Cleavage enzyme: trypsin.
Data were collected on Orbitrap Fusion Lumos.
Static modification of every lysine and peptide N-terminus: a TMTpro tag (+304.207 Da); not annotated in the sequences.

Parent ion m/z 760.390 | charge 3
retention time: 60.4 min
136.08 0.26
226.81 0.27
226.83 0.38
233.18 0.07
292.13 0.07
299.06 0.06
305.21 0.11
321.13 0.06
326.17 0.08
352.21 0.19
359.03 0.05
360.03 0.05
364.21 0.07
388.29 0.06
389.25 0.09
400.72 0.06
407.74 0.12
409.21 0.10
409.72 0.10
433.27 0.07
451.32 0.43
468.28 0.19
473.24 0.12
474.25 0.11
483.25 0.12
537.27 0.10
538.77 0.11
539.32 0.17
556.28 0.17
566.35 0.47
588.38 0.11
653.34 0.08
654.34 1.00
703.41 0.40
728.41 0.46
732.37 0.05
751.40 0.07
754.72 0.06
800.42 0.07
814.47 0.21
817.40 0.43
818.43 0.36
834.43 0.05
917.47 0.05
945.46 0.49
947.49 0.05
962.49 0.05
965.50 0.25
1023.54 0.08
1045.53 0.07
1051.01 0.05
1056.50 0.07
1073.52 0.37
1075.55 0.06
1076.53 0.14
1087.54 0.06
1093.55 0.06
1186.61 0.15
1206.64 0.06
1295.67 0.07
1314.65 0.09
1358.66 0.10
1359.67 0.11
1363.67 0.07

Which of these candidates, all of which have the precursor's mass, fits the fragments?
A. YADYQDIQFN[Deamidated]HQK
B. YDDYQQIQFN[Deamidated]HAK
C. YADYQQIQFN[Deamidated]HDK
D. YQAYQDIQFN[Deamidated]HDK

Chosen: C (YADYQQIQFN[Deamidated]HDK).

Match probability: 0.99
Peak labels: y1 451.32; y2 566.35; y3 703.41; y3 2+ 352.21; y4 818.43; y4 2+ 409.72; y5 965.50; y5 2+ 483.25; y6 1093.55; y7 1206.64; b1 468.28; b2 539.32; b3 654.34; b4 817.40; b5 945.46; b6 1073.52; b7 1186.61; b8 1314.65; y4-H2O 800.42; y4-H2O 2+ 400.72; y5-H2O 947.49; y5-H2O 2+ 474.25; y6-H2O 1075.55; y6-NH3 1076.53; y6-NH3 2+ 538.77; b6-NH3 1056.50; a5 917.47; a6 1045.53; precursor-NH3 3+ 754.72; int. YQ 292.13; imm Y 136.08; intact tag 305.21